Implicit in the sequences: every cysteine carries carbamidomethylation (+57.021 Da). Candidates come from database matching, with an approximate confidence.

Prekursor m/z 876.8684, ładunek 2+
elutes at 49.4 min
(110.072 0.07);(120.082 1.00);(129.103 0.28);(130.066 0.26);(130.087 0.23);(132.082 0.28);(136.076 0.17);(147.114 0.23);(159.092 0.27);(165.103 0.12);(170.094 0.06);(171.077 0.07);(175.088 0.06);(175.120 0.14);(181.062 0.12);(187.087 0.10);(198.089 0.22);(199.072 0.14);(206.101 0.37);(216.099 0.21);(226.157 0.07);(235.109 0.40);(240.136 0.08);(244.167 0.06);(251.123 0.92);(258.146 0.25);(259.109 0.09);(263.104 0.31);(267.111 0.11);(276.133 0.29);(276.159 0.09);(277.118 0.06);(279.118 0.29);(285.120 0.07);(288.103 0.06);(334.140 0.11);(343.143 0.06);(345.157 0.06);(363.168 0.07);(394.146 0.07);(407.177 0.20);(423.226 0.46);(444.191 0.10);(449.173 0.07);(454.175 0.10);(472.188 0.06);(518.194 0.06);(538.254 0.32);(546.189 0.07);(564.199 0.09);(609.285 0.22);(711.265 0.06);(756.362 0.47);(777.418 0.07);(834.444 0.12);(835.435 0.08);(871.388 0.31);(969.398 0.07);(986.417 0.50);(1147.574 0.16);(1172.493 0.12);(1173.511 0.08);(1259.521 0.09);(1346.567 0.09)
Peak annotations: {"y1": 147.114, "y2": 276.159, "y3": 423.226, "y4": 538.254, "y5": 609.285, "y6": 756.362, "y7": 871.388, "y8": 986.417, "y9": 1172.493, "y10": 1259.521, "y11": 1346.567, "b2": 279.118, "b3": 407.177, "y1-H2O": 129.103, "y1-NH3": 130.087, "y2-H2O": 258.146, "y8-NH3": 969.398, "a2": 251.123, "internal-QS-H2O": 198.089, "internal-QS": 216.099, "internal-DF-CO": 235.109, "internal-FE-H2O": 259.109, "internal-DF": 263.104, "internal-FQ": 276.133, "internal-FE": 277.118, "internal-DFA": 334.140, "internal-FQS-H2O": 345.157, "internal-FQS": 363.168, "internal-N(deam)DFA": 449.173, "F immonium": 120.082, "W immonium": 159.092}
Candidate: MFQSSWN(deam)DFADFEK
ID confidence: confident
Monoisotopic mass: 1751.7137 Da; Bonds covered: 12 of 13; Protein match: Polyunsaturated fatty acid 5-lipoxygenase (ALOX5, P09917); Residues: 197-210; Order taken from the database: M1-F2

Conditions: The sample under study is from Homo sapiens. Fragmentation type: HCD.